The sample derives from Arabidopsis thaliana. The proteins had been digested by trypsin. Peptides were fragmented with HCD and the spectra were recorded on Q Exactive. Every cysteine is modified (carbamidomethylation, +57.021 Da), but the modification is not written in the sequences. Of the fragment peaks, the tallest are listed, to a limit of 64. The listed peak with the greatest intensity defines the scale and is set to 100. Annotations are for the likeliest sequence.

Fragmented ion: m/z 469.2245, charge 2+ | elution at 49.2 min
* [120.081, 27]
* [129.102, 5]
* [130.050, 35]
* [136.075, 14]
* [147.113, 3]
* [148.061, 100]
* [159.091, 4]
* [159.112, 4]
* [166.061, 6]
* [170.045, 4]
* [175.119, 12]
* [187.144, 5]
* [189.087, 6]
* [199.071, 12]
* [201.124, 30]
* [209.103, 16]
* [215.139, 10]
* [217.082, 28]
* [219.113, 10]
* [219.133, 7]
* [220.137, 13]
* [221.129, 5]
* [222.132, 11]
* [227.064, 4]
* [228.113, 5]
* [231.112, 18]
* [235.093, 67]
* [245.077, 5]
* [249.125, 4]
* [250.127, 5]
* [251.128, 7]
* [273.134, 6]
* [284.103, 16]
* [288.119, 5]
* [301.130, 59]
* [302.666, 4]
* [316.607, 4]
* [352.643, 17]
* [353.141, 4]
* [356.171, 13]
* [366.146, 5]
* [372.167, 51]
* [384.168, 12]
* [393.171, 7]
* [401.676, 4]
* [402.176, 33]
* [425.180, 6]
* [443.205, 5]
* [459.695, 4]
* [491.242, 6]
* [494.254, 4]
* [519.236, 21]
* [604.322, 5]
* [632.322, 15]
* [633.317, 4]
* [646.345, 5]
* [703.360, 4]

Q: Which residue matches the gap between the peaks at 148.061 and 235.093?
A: Difference 87.032, in line with serine (S) (residue mass 87.032).

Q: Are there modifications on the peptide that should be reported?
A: No modification to report.

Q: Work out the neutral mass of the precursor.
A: 936.434 Da, calculated as (m/z − 1.00728) × 2.

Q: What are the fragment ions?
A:
148.061	y1+
235.093	y2+
301.130	b2+
372.167	b3+
519.236	b4+
632.322	b5+
703.360	b6+
130.050	y1-H2O+
217.082	y2-H2O+
288.119	y3-H2O+
273.134	a2+
491.242	a4+
604.322	a5+
209.103	int HA
219.113	int AF
356.171	int HAF
120.081	Imm-F
136.075	Imm-Y

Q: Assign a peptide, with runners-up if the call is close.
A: {"YHAFLASE": "secure, 99%"}

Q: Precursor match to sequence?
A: Theoretical m/z 469.2243; mass error +0.3 ppm.

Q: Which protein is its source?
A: Large ribosomal subunit protein uL1z (RPL10AA, Q8VZB9), residues 106 to 113 (not unique: other genes encoding it, 1).

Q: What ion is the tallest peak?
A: What appears at m/z 148.061 is y1+, namely the last residue (E), charge 1+.

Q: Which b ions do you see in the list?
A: b2, b3, b4, b5 and b6.